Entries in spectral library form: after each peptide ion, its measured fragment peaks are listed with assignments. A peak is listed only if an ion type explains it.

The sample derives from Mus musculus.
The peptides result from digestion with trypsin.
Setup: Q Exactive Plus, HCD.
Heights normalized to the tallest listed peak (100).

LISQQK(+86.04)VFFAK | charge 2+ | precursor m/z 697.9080
BEGIN PEAKS
Mz 101.071 Int 5 (immonium Q),
Mz 120.081 Int 8 (immonium F),
Mz 129.103 Int 11 (y1-H2O+),
Mz 130.087 Int 8 (y1-NH3+),
Mz 147.113 Int 17 (y1+),
Mz 199.181 Int 100 (a2+),
Mz 201.124 Int 4 (y2-NH3+),
Mz 216.098 Int 18 (SQ internal),
Mz 218.150 Int 26 (y2+),
Mz 227.176 Int 26 (b2+),
Mz 286.213 Int 4 (a3+),
Mz 295.145 Int 4 (FF internal),
Mz 314.208 Int 9 (b3+),
Mz 343.198 Int 9 (QK(+86.04) internal),
Mz 344.157 Int 13 (SQQ internal),
Mz 365.219 Int 26 (y3+),
Mz 425.241 Int 11 (b4-NH3+),
Mz 442.267 Int 8 (b4+),
Mz 461.276 Int 6 (K(+86.04)VF internal),
Mz 512.288 Int 43 (y4+),
Mz 553.302 Int 6 (b5-NH3+),
Mz 558.290 Int 19 (SQQK(+86.04) internal),
Mz 611.357 Int 23 (y5+),
Mz 825.490 Int 21 (y6+),
Mz 936.527 Int 12 (y7-NH3+),
Mz 953.547 Int 15 (y7+),
Mz 1064.586 Int 6 (y8-NH3+),
Mz 1151.618 Int 5 (y9-NH3+),
Mz 1168.640 Int 37 (y9+)
END PEAKS
P(correct): 90%

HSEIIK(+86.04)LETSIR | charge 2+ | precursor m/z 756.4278
BEGIN PEAKS
Mz 110.072 Int 100 (immonium H),
Mz 175.119 Int 16 (y1+),
Mz 197.105 Int 8 (a2+),
Mz 207.087 Int 4 (b2-H2O+),
Mz 225.099 Int 46 (b2+),
Mz 328.225 Int 5 (IK(+86.04) internal),
Mz 330.168 Int 5 (SEI internal),
Mz 336.131 Int 7 (b3-H2O+),
Mz 354.142 Int 17 (b3+),
Mz 375.235 Int 4 (y3+),
Mz 439.231 Int 11 (a4+),
Mz 449.217 Int 5 (b4-H2O+),
Mz 467.224 Int 16 (b4+),
Mz 476.284 Int 11 (y4+),
Mz 552.320 Int 4 (a5+),
Mz 580.314 Int 7 (b5+),
Mz 605.325 Int 13 (y5+),
Mz 718.410 Int 20 (y6+),
Mz 747.423 Int 21 (prec-H2O++),
Mz 794.448 Int 6 (b6+),
Mz 932.543 Int 36 (y7+),
Mz 1045.629 Int 37 (y8+),
Mz 1158.713 Int 28 (y9+),
Mz 1287.756 Int 29 (y10+),
Mz 1356.784 Int 4 (y11-H2O+),
Mz 1357.791 Int 4 (y11-H2O+ 13C),
Mz 1374.789 Int 64 (y11+)
END PEAKS
P(correct): 90%

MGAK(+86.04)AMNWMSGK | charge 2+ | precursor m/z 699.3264
BEGIN PEAKS
Mz 104.053 Int 45 (immonium M),
Mz 129.103 Int 29 (y1-H2O+),
Mz 130.086 Int 9 (y1-NH3+),
Mz 147.113 Int 21 (y1+),
Mz 159.092 Int 20 (immonium W),
Mz 161.075 Int 14 (a2+),
Mz 186.125 Int 11 (y2-H2O+),
Mz 189.070 Int 63 (b2+),
Mz 204.135 Int 39 (y2+),
Mz 246.091 Int 15 (MN internal),
Mz 258.181 Int 17 (AK(+86.04)-CO internal),
Mz 260.108 Int 29 (b3+),
Mz 286.177 Int 25 (AK(+86.04) internal),
Mz 291.167 Int 91 (y3+),
Mz 301.132 Int 12 (NW internal),
Mz 317.128 Int 18 (AMN internal),
Mz 343.199 Int 32 (GAK(+86.04) internal),
Mz 422.208 Int 49 (y4+),
Mz 432.172 Int 22 (MNW internal),
Mz 474.244 Int 9 (b4+),
Mz 503.210 Int 15 (AMNW internal),
Mz 608.289 Int 35 (y5+),
Mz 722.332 Int 41 (y6+),
Mz 853.373 Int 63 (y7+),
Mz 924.410 Int 100 (y8+),
Mz 1138.553 Int 19 (y9+),
Mz 1266.610 Int 11 (y11+)
END PEAKS
P(correct): 90%